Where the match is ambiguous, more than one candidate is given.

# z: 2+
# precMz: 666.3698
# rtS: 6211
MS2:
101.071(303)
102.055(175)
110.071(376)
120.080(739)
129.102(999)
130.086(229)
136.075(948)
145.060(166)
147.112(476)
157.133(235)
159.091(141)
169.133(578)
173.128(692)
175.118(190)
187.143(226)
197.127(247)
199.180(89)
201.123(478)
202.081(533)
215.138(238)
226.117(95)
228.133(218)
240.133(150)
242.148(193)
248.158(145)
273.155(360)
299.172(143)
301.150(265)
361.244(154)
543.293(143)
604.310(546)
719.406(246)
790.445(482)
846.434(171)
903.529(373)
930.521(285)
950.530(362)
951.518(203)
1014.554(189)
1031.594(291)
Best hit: SGGVQLALNMLTK - 99%
PTMs: none
Theoretical neutral mass: 1330.7279 Da
Matched intensity: 41%
Species: Mytilus edulis
Neutral mass: 1330.725 Da
Order not shown by the fragments: S1-G2, L8-M10
Annotated peaks: y1 (147.112), y2 (248.158), y3 (361.244), y6 (719.406), y7 (790.445), y8 (903.529), y9 (1031.594), b2 (145.060), b3 (202.081), b4 (301.150), y1-H2O (129.102), y1-NH3 (130.086), y9-NH3 (1014.554), a4 (273.155), ALN internal (299.172), Imm-Q (101.071)

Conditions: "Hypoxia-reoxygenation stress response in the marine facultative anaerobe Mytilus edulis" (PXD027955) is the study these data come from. The sample was sourced from Mytilus edulis. Protease: trypsin. Source instrument: Q Exactive.